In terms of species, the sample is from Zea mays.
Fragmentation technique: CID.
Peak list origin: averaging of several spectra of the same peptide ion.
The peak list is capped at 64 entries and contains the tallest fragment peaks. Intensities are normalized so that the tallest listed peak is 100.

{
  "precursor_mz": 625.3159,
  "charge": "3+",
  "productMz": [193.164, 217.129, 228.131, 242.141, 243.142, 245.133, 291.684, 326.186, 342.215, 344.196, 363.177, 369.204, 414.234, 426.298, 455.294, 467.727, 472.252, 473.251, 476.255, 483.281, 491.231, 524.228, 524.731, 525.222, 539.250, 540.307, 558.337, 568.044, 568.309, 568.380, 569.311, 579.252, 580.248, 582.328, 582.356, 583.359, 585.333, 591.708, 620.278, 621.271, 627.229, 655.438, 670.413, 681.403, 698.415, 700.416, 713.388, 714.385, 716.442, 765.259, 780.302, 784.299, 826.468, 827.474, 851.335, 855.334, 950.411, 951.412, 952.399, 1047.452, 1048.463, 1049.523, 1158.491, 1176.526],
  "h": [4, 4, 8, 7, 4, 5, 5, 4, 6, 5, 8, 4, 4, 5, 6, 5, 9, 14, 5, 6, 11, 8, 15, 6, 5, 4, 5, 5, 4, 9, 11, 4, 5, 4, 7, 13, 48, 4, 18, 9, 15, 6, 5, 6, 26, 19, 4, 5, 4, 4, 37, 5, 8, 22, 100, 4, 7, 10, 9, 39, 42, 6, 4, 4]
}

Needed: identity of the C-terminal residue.
R, that is, arginine.

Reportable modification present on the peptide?
Yes, as follows: deamidation on Q7 and carbamidomethylation on C11.

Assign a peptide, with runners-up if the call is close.
MIVQLIQ(+0.98)PVAC(+57.02)EQGMR (confidence 0.99)

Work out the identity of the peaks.
y3 (363.18) | y4 (491.23) | y5 (620.28) | y6 (780.30) | y7 (851.34) | y8 (950.41) | y9 (1047.45) | y9^2+ (524.23) | y10 (1176.53) | b2 (245.13) | b3 (344.20) | b4 (472.25) | b5 (585.33) | b6 (698.42) | b7 (827.47) | y10-H2O (1158.49) | y10-NH3^2+ (580.25) | b3-H2O (326.19) | b5-NH3 (568.31) | b6-NH3 (681.40) | a2 (217.13) | a6 (670.41) | internal VQ (228.13) | y9 M+1 (1048.46)

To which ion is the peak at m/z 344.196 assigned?
At m/z 344.196 the ion is b3, which denotes the first 3 residues (MIV), charge 1+.

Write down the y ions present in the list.
y3, y4, y5, y6, y7, y8, y9 and y10.

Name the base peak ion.
Assignment for m/z 851.335: y7, i.e. the last 7 residues (ACEQGMR), charge 1+.